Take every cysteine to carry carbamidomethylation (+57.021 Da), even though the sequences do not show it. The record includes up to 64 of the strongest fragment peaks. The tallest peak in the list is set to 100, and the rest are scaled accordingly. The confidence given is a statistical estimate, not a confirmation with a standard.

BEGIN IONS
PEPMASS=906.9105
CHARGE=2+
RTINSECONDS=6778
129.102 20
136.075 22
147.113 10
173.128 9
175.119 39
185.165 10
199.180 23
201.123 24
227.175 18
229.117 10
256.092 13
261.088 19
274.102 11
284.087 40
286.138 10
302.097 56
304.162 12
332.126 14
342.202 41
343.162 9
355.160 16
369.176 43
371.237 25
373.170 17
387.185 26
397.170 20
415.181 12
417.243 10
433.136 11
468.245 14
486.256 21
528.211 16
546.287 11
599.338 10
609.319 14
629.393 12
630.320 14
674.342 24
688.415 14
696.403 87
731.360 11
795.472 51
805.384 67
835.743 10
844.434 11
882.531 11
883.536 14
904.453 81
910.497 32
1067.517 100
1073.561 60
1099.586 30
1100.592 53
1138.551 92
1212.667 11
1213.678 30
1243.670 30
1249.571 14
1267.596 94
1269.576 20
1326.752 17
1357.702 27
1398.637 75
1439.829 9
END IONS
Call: EGDIMEAYVMQEIER
Estimated confidence: 99%
Mods: none
Formula: C76H121N19O28S2
Monoisotopic mass: 1811.8070 Da
Precursor error: -0.3 ppm
Cleavages seen: 12 of 14
Source protein: Translation initiation factor IF-2 (infB, A0ABM5LWF1)
Position in protein: 705-719
Species: Bacillus atrophaeus
Measured neutral mass: 1811.806 Da
Order not shown by the fragments: E1-D3
Fragment annotation:
136.075: imm. Y
175.119: y1
201.123: int(DI-28)
229.117: int(DI)
261.088: int(ME)
274.102: a3
284.087: b3-18
286.138: int(GDI)
302.097: b3
304.162: y2
332.126: int(MEA)
387.185: a4
397.170: b4-18
415.181: b4
417.243: y3
528.211: b5-18
546.287: y4
674.342: y5
805.384: y6
904.453: y7
1067.517: y8
1138.551: y9
1267.596: y10
1398.637: y11
Probable second peptide in the scan: ILDLNGLYDVPVEPVR/2 at m/z 906.50, with b2 227.175, b3 342.202, y3 371.237, y6 696.403, y7 795.472, y8 910.497, y9 1073.561, y11 1243.670, y12 1357.702

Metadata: The specimen is from Bacillus atrophaeus ATCC 9372. The sample: strain: ATCC 9372; material: spores; extract: SDS-PAGE single band, trypsin digest. Enzymatic digestion was performed using trypsin. The experiment used Q Exactive HF as its mass spectrometer.